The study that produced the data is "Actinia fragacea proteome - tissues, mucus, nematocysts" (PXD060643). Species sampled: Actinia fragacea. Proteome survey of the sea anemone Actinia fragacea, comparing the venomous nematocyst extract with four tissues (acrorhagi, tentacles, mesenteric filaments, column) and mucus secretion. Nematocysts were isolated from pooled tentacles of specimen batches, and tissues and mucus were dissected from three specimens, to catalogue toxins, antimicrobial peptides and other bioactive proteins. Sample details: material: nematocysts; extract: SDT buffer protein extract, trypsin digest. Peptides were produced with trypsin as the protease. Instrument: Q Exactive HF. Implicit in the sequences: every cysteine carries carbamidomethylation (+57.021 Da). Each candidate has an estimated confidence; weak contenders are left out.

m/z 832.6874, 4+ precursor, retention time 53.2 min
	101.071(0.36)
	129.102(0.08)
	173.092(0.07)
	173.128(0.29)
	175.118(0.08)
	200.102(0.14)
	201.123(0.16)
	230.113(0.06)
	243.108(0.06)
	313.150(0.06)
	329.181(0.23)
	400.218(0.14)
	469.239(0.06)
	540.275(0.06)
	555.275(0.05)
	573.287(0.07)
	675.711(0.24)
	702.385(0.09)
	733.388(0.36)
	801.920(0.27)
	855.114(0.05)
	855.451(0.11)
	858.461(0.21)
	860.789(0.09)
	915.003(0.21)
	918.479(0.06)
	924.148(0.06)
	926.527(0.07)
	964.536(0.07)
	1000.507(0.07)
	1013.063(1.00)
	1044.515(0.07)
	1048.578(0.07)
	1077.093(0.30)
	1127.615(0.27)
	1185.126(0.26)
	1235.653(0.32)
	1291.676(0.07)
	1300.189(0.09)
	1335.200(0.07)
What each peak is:
1013.063 → y18++
733.388 → y13++
101.071 → immonium Q
1235.653 → y23++
1077.093 → y20++
173.128 → a2
801.920 → y14++
1127.615 → y21++
1185.126 → y22++
675.711 → y18+++
329.181 → b3
858.461 → y15++
915.003 → y16++
201.123 → b2
200.102 → int(QA)
400.218 → b4
175.118 → y1
926.527 → y8
1335.200 → y25++
173.092 → int(AT)
1048.578 → y19++
964.536 → y17++
924.148 → y26+++
469.239 → b5-H2O
540.275 → b6-H2O
230.113 → int(QT)
Rank 1: SLQASATAQTDTGAPVIIHPGRNDEAPIEIVR (99%)
PTMs: none
Molecular formula: C142H235N43O49
Error: -0.4 ppm
Matched intensity: 84%
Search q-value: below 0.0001
Protein: Phosphotriesterase-related protein-like (LOC116288814, A0A6P8H7Q8)
Protein positions: 184-215
Neutral mass: 3326.720 Da
Order not shown by the fragments: S1-L2, S5-A6, A8-Q9, P20-D24, E25-V31